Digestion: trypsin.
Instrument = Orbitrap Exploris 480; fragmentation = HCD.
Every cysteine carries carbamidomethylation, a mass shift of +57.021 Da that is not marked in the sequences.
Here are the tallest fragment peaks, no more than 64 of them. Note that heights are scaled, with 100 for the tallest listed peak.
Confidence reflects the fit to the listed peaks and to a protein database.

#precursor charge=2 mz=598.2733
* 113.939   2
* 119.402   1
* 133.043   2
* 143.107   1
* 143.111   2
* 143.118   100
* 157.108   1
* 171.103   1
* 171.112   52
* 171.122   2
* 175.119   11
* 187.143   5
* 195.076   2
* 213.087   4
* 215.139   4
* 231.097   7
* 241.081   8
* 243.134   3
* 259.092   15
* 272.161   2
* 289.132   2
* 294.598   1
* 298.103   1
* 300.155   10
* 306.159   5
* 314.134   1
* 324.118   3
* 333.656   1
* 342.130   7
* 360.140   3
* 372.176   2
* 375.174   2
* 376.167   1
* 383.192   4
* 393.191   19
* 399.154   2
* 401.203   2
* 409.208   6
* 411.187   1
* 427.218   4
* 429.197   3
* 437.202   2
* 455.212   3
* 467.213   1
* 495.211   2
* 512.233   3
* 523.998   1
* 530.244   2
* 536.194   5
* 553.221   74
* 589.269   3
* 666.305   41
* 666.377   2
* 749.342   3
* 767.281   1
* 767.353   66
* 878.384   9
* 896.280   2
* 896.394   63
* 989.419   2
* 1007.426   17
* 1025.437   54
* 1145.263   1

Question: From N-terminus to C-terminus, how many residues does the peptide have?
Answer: 10 residues long.

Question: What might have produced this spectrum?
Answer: GLEETICSMR, 0.99

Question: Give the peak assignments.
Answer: 133.04 (immonium C(cam)), 143.12 (a_2), 157.11 (y_1-18), 171.11 (b_2), 175.12 (y_1), 187.14 (internal-TI-28), 213.09 (internal-ET-18), 215.14 (internal-TI), 231.10 (internal-ET), 241.08 (internal-EE-18), 243.13 (internal-LE), 259.09 (internal-EE), 272.16 (a_3), 289.13 (y_2-17), 300.16 (b_3), 306.16 (y_2), 333.66 (y_5^2), 342.13 (internal-EET-18), 360.14 (internal-EET), 372.18 (internal-LEE), 376.17 (y_3-17), 393.19 (y_3), 401.20 (a_4), 411.19 (b_4-18), 429.20 (b_4), 512.23 (b_5-18), 530.24 (b_5), 536.19 (y_4-17), 553.22 (y_4), 589.27 (prec-18^2), 666.31 (y_5), 749.34 (y_6-18), 767.35 (y_6), 878.38 (y_7-18), 896.39 (y_7), 1007.43 (y_8-18), 1025.44 (y_8)

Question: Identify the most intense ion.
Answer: m/z 143.118 corresponds to a_2, i.e. the first 2 residues (GL), charge 1+, minus CO.

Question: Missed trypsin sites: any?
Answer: The peptide contains none.